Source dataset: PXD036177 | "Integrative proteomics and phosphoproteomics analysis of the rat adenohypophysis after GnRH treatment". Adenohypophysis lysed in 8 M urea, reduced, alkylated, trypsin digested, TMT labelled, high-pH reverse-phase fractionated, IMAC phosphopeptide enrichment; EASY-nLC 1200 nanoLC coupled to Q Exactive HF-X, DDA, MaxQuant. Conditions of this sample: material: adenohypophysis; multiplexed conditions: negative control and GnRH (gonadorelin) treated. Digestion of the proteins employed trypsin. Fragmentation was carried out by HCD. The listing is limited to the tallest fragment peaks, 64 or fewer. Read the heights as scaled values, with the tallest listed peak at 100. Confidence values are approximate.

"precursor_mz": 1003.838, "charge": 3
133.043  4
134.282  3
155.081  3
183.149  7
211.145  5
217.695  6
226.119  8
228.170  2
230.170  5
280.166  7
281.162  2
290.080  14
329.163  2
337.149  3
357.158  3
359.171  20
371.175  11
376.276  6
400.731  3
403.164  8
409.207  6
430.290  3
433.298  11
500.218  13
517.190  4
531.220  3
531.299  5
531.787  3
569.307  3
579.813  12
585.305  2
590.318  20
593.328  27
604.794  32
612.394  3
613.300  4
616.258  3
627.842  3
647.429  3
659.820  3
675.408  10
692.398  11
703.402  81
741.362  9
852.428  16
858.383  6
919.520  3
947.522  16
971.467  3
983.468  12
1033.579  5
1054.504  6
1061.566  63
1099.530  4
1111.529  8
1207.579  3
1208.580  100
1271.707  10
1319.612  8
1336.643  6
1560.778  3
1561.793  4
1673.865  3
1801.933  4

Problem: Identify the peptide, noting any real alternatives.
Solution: [+229.1629]-SLC[+57.0215]IPFNPLC[+57.0215]ELQPGAMC[+57.0215]VC[+57.0215]GK[+229.1629]
Assignment confidence: 99%
Other contenders: none found

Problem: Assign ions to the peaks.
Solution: 133.04 (C(cam) immonium) | 155.08 (PG internal) | 183.15 (IP-CO internal) | 211.15 (IP internal) | 226.12 (QP internal) | 230.17 (whole tag) | 290.08 (C[+57.0215]E internal) | 357.16 (PGAM internal) | 359.17 (PFN internal) | 371.18 (C[+57.0215]IP internal) | 376.28 (y1) | 403.16 (LC[+57.0215]E internal) | 430.29 (b2) | 433.30 (y2) | 500.22 (PLC[+57.0215]E internal) | 517.19 (PGAMC[+57.0215] internal) | 531.22 (C[+57.0215]ELQ internal) | 569.31 (PFNPL internal) | 590.32 (b3) | 593.33 (y3) | 604.79 (y9^2) | 613.30 (PLC[+57.0215]EL internal) | 616.26 (PGAMC[+57.0215]V internal) | 675.41 (a4) | 692.40 (y4) | 703.40 (b4) | 741.36 (PLC[+57.0215]ELQ internal) | 852.43 (y5) | 947.52 (b6) | 983.47 (y6) | 1033.58 (a7) | 1054.50 (y7) | 1061.57 (b7) | 1111.53 (y8) | 1208.58 (y9) | 1271.71 (b9) | 1319.61 (y10-NH3) | 1336.64 (y10) | 1560.78 (b11) | 1561.79 (b11+i) | 1673.87 (b12) | 1801.93 (b13)